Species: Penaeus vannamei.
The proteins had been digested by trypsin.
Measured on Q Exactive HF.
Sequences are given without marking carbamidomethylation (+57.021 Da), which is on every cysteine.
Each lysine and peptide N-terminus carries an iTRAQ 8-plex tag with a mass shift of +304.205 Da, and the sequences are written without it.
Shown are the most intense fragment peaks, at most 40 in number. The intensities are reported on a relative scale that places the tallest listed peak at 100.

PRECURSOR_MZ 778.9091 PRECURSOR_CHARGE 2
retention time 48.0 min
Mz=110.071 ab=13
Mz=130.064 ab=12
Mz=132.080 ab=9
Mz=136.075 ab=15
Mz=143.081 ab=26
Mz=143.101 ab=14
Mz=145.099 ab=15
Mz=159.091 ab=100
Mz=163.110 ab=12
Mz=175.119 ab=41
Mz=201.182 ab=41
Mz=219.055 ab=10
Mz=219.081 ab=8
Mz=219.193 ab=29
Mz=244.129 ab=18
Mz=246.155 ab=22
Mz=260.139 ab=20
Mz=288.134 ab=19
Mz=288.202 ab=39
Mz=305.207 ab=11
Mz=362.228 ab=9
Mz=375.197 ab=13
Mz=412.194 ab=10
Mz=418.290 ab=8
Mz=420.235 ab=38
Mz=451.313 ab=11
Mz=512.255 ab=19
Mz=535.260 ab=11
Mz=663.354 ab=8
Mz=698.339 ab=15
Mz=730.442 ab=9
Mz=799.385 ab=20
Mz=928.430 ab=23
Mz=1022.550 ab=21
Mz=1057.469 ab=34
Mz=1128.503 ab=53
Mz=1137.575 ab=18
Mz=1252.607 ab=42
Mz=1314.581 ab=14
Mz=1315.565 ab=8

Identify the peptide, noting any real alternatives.
- N(+0.98)DYESLLEIR: 99%

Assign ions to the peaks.
175.119 y1 | 288.202 y2 | 730.442 y6 | 1022.550 y8 | 1137.575 y9 | 420.235 b1 | 535.260 b2 | 136.075 Y immonium

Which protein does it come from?
Amoeboid myosin I (C7M84_009606, A0A423T694), residues 777 to 786; the same sequence is also encoded elsewhere (other genes: 1).